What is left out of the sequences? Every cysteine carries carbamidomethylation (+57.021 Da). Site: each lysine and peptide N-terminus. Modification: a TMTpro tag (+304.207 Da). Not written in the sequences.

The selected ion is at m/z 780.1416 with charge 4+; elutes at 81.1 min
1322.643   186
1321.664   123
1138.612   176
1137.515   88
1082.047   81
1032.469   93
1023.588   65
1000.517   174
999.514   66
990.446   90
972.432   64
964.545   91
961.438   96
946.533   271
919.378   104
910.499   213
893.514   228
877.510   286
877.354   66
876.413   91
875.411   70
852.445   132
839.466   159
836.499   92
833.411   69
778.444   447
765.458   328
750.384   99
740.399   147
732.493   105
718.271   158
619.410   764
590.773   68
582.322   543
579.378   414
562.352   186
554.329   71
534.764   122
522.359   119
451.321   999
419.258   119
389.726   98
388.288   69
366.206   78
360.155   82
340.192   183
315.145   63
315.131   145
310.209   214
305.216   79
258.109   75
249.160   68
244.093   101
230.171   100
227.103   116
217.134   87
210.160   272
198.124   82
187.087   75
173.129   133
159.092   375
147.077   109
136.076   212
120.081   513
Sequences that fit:
#1 NYPVVSIEDPFDQDDWGAWQK [almost certain, 99%]
Modifications: only the fixed ones
Monoisotopic mass: 3116.5377 Da
Precursor mass error: -0.1 ppm
Bond coverage: 10 of 20
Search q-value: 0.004
Protein match: Alpha-enolase (Eno1, P17182)
Organism: Mus musculus
Peaks accounted for: 451.321 [y1], 582.322 [b2], 120.081 [imm F], 778.444 [b4], 579.378 [y2], 159.092 [imm W], 765.458 [y3], 877.510 [b5], 946.533 [b6-H2O], 893.514 [y5], 136.076 [imm Y], 562.352 [y2-NH3], 718.271 [PFDQDD internal], 419.258 [b1], 244.093 [DQ internal], 836.499 [y4], 964.545 [b6], 360.155 [DPF internal], 305.216 [intact tag], 554.329 [a2], 315.145 [WQ internal]

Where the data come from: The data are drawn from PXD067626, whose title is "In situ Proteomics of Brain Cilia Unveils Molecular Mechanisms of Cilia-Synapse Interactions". Species of origin: Mus musculus. Streptavidin bead enrichment of biotinylated proteins, on-bead trypsin digestion, TMTpro labelling, pooling, high-pH reversed-phase fractionation (6 or 12 fractions); nanoLC on Accucore C18 with FAIMS on Orbitrap Exploris 480 or Ascend, HCD MS2. Recorded for this sample: extract: streptavidin-enriched biotinylated proteins; fraction: fraction 6. Protein cleavage by trypsin. Fragmented by HCD.